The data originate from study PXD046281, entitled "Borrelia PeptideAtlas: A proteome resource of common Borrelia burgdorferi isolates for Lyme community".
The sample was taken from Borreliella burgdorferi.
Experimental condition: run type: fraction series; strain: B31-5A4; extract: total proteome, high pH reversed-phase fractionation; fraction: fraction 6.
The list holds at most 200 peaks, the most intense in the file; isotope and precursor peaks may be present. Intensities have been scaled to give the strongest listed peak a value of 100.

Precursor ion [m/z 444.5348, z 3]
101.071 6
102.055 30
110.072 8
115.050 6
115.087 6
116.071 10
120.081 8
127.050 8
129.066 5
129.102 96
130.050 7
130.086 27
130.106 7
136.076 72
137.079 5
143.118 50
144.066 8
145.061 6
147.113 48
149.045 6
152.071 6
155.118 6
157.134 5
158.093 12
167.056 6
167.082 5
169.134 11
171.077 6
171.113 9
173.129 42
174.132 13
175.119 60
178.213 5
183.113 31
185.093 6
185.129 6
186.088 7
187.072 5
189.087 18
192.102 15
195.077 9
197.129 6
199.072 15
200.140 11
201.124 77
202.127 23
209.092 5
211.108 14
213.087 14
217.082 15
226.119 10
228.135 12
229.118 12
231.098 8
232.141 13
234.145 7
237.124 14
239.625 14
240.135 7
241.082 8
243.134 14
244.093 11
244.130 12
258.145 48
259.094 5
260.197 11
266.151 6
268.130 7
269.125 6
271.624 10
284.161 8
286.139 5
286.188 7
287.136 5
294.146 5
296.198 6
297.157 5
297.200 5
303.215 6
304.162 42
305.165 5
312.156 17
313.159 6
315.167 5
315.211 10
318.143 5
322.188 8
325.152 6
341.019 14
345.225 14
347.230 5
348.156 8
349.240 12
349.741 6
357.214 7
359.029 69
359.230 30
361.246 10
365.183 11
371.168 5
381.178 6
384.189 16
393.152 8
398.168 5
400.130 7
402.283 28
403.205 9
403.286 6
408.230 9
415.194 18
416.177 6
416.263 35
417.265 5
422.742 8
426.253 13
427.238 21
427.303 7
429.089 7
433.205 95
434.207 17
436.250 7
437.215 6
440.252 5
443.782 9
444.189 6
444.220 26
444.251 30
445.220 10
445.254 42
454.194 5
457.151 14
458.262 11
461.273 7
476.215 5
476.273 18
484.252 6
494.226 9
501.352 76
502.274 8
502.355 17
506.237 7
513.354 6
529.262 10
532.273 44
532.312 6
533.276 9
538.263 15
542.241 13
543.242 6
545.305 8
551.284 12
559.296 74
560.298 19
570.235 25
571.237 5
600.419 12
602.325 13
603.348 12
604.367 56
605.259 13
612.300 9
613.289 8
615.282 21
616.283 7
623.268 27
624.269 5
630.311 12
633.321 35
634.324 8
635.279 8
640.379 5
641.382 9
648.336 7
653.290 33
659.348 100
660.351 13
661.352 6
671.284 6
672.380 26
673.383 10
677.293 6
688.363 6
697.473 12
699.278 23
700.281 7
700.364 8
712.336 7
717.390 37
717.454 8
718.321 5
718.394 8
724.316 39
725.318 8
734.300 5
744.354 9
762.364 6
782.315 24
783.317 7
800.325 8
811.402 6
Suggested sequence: M[+15.9949]DHGLETVEER - 0.99
PTMs: oxidation on M1 | Error: +0.2 ppm | Matched intensity: 19% | Backbone bonds with an ion: 8 of 10 | Residues the ladder does not order: M1-H3
Explained peaks: 102.055 immonium E, 110.072 immonium H, 158.093 y1-NH3, 175.119 y1, 199.072 b2-CH4SO, 287.136 y2-NH3, 304.162 y2, 305.165 y2 M+1, 393.152 b4-CH4SO, 400.130 b3, 415.194 y3-H2O, 416.177 y3-NH3, 433.205 y3, 434.207 y3 M+1, 457.151 b4, 506.237 b5-CH4SO, 532.273 y4, 533.276 y4 M+1, 542.241 a5, 543.242 a5 M+1, 570.235 b5, 571.237 b5 M+1, 633.321 y5, 634.324 y5 M+1, 635.279 b6-CH4SO, 671.284 a6, 699.278 b6, 700.281 b6 M+1, 744.354 y6-H2O, 762.364 y6, 782.315 b7-H2O, 783.317 b7-H2O M+1, 800.325 b7